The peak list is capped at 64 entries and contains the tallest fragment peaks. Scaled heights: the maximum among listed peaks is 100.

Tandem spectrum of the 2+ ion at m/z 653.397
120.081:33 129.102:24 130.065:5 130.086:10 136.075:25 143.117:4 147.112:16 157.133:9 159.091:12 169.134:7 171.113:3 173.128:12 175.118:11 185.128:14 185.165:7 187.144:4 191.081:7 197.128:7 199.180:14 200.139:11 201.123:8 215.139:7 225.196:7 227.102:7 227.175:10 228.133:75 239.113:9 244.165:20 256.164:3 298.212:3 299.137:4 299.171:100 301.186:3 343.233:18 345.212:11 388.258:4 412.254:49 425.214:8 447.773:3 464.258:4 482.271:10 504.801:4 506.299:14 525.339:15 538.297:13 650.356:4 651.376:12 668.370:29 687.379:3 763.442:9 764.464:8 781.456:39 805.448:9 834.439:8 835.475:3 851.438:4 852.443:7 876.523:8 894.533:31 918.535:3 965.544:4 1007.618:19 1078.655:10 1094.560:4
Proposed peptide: (+43.01)-ALALLLSVHTPK
Confidence: confident
Mods: carbamylation on the N-terminus
Calculated monoisotopic mass: 1304.7816 Da
Bond coverage: 9 of 11
Protein: Ubiquitin carboxyl-terminal hydrolase 34 (USP34, Q70CQ2)
Taxon: Homo sapiens
Observed mass: 1304.779 Da
Order not fixed by the main ion series: A1-L2, S7-V8
Ions assigned: [(147.112, "y1"), (244.165, "y2"), (345.212, "y3"), (482.271, "y4"), (668.370, "y6"), (781.456, "y7"), (894.533, "y8"), (447.773, "y8²⁺"), (1007.618, "y9"), (1078.655, "y10"), (228.133, "b2"), (299.171, "b3"), (412.254, "b4"), (525.339, "b5"), (129.102, "y1-H2O"), (130.086, "y1-NH3"), (464.258, "y4-H2O"), (650.356, "y6-H2O"), (763.442, "y7-H2O"), (876.523, "y8-H2O"), (200.139, "a2"), (157.133, "int(LA-CO)"), (173.128, "int(LS-CO)"), (185.128, "int(LA)"), (199.180, "int(LL-CO)"), (201.123, "int(LS)"), (227.175, "int(LL)"), (239.113, "int(HT)"), (298.212, "int(LAL)"), (425.214, "int(SVHT)")]

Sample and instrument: The sample material stems from Homo sapiens. Recorded for this sample: run type: fraction series; strain: HEK293; material: cells; dose: 1 mg peptide; fraction: 06. Digestion enzyme: trypsin. MS/MS fragmentation: HCD.